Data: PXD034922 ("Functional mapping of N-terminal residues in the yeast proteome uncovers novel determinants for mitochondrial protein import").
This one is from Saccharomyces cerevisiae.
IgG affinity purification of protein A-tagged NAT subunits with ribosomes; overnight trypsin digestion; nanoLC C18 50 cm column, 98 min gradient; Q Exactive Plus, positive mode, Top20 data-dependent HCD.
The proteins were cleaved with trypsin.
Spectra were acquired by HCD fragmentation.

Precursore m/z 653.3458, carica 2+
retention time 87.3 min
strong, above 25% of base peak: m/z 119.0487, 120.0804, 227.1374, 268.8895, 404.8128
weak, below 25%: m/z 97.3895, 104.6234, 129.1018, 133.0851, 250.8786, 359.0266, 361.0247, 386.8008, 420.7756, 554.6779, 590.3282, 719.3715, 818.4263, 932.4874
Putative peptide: [Acetyl]-ALFNVEGWSIK
Match probability: 99%
PTMs: acetylation on the N-terminus; Formula: C62H92N14O17; Error: +0.4 ppm; From protein: 25S rRNA (adenine(645)-N(1))-methyltransferase (RRP8, P38961); Location: 2-12; Organism: Saccharomyces cerevisiae; Observed mass: 1304.677 Da
Assigned peaks: {"120.08": "imm(F)", "227.14": "b2", "719.37": "y6", "932.49": "y8", "590.33": "y5", "818.43": "y7", "129.10": "y1-H2O"}